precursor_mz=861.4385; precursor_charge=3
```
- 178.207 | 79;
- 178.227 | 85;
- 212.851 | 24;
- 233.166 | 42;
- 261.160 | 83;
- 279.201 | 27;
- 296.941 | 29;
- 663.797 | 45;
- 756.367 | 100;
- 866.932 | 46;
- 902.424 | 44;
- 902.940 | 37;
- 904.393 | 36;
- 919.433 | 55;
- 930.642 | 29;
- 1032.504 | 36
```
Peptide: FLLEYIAPMTEK(+114.04)LYPGYYTR
Estimated confidence: fairly confident
Modifications: a diglycine remnant of ubiquitin on K12
Mass error: +0.4 ppm
Explained intensity: 51%
Protein's organism: Homo sapiens
Fragment ions: 233.166: a2, 261.160: b2, 756.367: y6, 866.932: y13^2, 902.424: y14^2, 919.433: y7, 1032.504: y8

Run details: The sample originates from Homo sapiens. Digestion of the proteins employed trypsin. Peptides were fragmented with HCD and the spectra were recorded on Orbitrap Fusion Lumos.